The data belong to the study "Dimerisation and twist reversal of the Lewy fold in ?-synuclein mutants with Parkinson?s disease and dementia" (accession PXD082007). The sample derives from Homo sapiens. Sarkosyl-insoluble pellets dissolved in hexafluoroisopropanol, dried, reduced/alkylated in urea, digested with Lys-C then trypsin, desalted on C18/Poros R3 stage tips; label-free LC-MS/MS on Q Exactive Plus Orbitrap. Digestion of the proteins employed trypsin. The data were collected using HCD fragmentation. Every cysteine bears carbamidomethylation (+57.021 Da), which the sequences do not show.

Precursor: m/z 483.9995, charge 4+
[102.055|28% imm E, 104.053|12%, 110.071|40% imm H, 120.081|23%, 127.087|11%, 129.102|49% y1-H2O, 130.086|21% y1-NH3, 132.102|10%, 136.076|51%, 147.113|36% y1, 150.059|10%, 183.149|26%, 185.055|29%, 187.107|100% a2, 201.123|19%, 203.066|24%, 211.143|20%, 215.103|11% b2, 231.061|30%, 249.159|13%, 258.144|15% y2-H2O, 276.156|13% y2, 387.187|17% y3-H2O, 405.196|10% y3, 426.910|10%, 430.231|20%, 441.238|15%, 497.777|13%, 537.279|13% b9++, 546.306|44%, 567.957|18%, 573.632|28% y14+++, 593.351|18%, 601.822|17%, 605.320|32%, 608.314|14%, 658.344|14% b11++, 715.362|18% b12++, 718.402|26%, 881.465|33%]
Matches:
1. DVSVRLHHELENVEEK: good, 90%
Modifications: none | Chemical formula: C82H133N25O29 | Calculated monoisotopic mass: 1931.9701 Da | Precursor error: -0.6 ppm | Bonds covered: 7 of 15 | From protein: Microtubule cross-linking factor 3 (MTCL3, Q5TF21) | Precursor neutral mass: 1931.969 Da | Order not fixed by the main ion series: D1-V2, S3-E9, L10-E11